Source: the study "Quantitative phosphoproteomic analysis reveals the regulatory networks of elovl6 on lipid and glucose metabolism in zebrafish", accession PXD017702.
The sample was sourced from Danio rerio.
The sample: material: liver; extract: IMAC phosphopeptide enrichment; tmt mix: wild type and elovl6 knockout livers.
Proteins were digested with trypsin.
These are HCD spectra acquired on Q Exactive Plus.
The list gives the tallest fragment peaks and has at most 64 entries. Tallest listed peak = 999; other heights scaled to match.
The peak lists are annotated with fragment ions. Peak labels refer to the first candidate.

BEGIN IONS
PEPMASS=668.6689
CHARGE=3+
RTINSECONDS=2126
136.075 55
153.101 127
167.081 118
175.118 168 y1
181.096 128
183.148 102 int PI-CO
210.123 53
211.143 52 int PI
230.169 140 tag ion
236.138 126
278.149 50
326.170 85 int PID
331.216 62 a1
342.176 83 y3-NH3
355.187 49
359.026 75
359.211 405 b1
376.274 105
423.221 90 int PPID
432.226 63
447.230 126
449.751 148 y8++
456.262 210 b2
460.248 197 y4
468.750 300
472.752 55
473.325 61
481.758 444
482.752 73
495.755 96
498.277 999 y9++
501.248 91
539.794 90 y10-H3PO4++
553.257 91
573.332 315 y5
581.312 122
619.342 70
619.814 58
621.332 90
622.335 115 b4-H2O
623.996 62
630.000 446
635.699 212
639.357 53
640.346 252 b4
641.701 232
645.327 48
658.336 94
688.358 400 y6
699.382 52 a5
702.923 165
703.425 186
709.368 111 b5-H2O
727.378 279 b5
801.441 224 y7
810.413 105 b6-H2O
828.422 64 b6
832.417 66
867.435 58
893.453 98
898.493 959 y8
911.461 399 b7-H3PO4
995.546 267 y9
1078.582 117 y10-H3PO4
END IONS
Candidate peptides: {"[TMT6plex]-EPPSSTT[Phospho]PPIDITPSR": 0.98}
Mods: a TMT 6/10/11-plex tag on the N-terminus and phosphorylation on T7 | Precursor error: +1.7 ppm | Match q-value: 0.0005 | Source protein: Vasculin-like protein 1 (gpbp1l1, A0AC58JVC1) | Position in protein: 307-322 | Organism: Danio rerio | Precursor neutral mass: 2002.985 Da